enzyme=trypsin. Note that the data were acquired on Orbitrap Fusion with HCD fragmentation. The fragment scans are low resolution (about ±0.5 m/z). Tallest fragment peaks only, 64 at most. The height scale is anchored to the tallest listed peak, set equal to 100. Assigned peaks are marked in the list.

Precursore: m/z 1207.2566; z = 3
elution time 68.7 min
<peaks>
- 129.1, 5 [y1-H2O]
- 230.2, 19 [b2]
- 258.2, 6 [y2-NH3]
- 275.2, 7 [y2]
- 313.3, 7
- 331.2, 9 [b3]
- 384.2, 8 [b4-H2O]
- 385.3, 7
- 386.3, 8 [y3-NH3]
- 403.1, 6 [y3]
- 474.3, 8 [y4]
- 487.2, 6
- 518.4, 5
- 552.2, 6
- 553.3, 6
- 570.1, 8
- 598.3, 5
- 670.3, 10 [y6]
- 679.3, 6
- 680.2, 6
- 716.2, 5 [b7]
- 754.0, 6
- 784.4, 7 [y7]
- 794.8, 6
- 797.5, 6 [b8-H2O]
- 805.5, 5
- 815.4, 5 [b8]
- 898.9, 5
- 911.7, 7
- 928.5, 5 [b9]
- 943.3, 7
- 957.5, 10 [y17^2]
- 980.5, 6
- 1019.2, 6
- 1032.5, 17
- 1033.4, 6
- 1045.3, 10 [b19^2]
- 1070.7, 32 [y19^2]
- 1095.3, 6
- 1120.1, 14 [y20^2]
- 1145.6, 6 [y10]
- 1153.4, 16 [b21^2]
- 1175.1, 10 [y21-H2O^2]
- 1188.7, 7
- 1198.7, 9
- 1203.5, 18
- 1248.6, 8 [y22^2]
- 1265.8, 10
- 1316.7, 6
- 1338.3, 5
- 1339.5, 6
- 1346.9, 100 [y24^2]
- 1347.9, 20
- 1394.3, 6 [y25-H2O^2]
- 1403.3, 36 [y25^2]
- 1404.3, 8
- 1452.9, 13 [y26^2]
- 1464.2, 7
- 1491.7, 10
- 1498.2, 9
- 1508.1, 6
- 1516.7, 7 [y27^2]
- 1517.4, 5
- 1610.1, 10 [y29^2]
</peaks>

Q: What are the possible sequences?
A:
- TQTAGEQVLPVEQVPEPERSELGMDDNPVAQQK	almost certain

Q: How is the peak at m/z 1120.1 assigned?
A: The peak at m/z 1120.1 is y20^2: the last 20 residues (VPEPERSELGMDDNPVAQQK), charge 2+.

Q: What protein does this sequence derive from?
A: Uncharacterized protein LOC735156 isoform X1 (dlgap5.L, A0A8J1LF02), residues 351 to 383; the same sequence is also encoded elsewhere (other genes: 1).

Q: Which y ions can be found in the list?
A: y2, y3, y4, y6, y7, y10, y17, y19, y20, y22, y24, y25, y26, y27 and y29.

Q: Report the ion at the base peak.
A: m/z 1346.9 is assigned as y24^2, that is, the last 24 residues (PVEQVPEPERSELGMDDNPVAQQK), charge 2+.